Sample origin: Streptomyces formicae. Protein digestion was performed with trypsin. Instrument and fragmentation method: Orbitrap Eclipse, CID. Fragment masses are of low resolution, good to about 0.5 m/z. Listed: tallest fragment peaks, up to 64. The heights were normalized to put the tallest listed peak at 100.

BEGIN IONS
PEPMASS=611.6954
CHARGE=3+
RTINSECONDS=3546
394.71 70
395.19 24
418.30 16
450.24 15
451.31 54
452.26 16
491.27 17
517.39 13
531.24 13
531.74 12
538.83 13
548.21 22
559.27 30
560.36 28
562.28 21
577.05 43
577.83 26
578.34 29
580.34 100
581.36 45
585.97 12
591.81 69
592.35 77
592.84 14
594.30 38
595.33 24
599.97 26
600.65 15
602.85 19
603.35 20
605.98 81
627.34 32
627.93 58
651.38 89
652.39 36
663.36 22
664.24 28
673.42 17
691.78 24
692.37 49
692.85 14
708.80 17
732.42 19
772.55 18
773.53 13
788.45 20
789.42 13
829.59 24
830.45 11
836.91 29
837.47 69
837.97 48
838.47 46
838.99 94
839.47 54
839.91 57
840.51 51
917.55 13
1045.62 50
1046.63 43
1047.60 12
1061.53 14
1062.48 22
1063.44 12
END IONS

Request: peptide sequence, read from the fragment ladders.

Precursor m/z = 611.6954, charge = 3+, neutral mass = 1832.064 Da.

y series, C-terminal end first, starting from the mass of water plus a proton (19.018):
y1 451.31: +432.29 = K(+304.21)
y2 580.34: +129.03 = E
y3 651.38: +71.04 = A
y4 788.45: +137.07 = H
y5 917.55: +129.10 = E
y7 1061.53: +143.98 = a mass that would fit G + S
MH+ exceeds the last y ion by 771.54, corresponding to a gap of unknown composition

The b ladder begins at 1.007 (a proton) and is read from the N-terminus:
b1 418.30: +417.29 = L/I with the terminal +304.21
b2 517.39: +99.09 = V
b? 673.42: +156.03 = a mass that would fit R, or G + V
b? 772.55: +99.13 = V
b? 829.59: +57.04 = G
b? 1045.62: +216.03 = a mass that would fit D + T, or E + S

Between the cleavages of b 829.59 and y 917.55, by the precursor mass: 86.94 = S

So far the sequence reads [TMTpro]-LV(156.03 Da)VGSEHAEK[TMTpro], with masses in place of the unread parts. Each L may be isoleucine.

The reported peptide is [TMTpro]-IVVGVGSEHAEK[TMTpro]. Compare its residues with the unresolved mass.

VG accounts for the 156.03 gap (calc. 156.090).
The whole peptide comes to 1832.065 Da, against 1832.064 measured.

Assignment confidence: 99%
What each peak is: b1 418.30; y1 451.31; y1 isotope 452.26; b2 517.39; y7++ 531.24; y2 580.34; y2 isotope 581.36; b9++ 591.81; prec-H2O+++ 605.98; b10++ 627.34; y3 651.38; y3 isotope 652.39; b4 673.42; b11++ 692.37; b5 772.55; y4 788.45; b6 829.59; b6 isotope 830.45; y5 917.55; b8 1045.62; y7 1061.53